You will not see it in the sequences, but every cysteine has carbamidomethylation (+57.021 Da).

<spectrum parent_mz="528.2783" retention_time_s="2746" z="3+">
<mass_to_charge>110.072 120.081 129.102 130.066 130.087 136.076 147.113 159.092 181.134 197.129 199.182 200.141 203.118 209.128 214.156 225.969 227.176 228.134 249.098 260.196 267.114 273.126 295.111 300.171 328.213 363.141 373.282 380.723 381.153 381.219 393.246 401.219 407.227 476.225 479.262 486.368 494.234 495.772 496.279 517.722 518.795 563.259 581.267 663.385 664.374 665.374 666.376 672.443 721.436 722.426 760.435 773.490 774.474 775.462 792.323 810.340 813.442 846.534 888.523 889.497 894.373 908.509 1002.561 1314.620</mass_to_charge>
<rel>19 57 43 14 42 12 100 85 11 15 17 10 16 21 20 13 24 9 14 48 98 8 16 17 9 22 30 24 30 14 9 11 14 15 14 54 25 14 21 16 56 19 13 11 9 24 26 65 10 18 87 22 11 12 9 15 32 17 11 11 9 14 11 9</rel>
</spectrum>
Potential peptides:
  EHNLSNDTWLIIK [firm]
Modified residues: none
Chemical formula: C71H111N19O22
Mass error: -1.3 ppm
Share of listed intensity explained: 51%
Bond coverage: 10 of 12
Neutral mass: 1581.813 Da
Residues whose order the peaks leave open: E1-N3
Annotated peaks:
110.072: imm. H
129.102: y1-H2O
130.087: y1-NH3
147.113: y1
159.092: imm. W
199.182: internal-LI-CO
200.141: internal-NL-CO
227.176: internal-LI
228.134: internal-NL
249.098: b2-H2O
260.196: y2
300.171: internal-WL
328.213: y5-NH3^2
363.141: b3-H2O
373.282: y3
381.153: b3
401.219: internal-TWL
476.225: b4-H2O
486.368: y4
494.234: b4
563.259: b5-H2O
581.267: b5
672.443: y5
773.490: y6
792.323: b7-H2O
810.340: b7
888.523: y7
894.373: b8-NH3
1002.561: y8

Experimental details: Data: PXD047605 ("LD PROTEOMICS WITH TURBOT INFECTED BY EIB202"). Biological source: Scophthalmus maximus. Sample conditions: material: liver lipid droplets; time: 48 hours post-injection; treatment: PBS injection (control). Digestion: trypsin. Instrument = Q Exactive HF; fragmentation = HCD.